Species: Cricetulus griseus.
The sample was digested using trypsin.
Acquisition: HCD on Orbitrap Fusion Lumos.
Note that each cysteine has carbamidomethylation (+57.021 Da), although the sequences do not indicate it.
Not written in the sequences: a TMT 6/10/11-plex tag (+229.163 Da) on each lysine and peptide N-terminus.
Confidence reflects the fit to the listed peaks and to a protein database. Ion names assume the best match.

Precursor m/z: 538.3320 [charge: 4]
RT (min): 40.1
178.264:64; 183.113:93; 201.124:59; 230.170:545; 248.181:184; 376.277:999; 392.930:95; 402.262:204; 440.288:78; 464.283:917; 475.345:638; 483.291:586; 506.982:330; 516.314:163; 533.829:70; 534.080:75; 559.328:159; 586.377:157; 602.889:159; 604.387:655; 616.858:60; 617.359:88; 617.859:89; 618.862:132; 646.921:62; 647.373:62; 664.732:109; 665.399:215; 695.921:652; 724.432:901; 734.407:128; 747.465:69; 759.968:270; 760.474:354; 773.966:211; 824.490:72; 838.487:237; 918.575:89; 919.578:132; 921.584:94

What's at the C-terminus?
It is lysine (K).

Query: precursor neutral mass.
(m/z − 1.00728) × 4 = 2149.299 Da.

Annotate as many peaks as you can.
230.170 [intact tag], 376.277 [y1], 402.262 [b4^3+], 464.283 [b6^3+], 475.345 [y2], 483.291 [b7^3+], 516.314 [b8^3+], 533.829 [precursor-18^4+], 534.080 [precursor-17^4+], 559.328 [b9^3+], 586.377 [y3-18], 602.889 [b4^2+], 604.387 [y3], 695.921 [b6^2+], 724.432 [b7^2+], 760.474 [y5], 773.966 [b8^2+], 838.487 [b9^2+]

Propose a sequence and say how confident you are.
KKMEADGVEVK [secure]

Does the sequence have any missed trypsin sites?
2 missed: after K1 and K2.

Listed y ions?
y1, y2, y3 and y5.

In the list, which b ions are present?
b4, b6, b7, b8 and b9.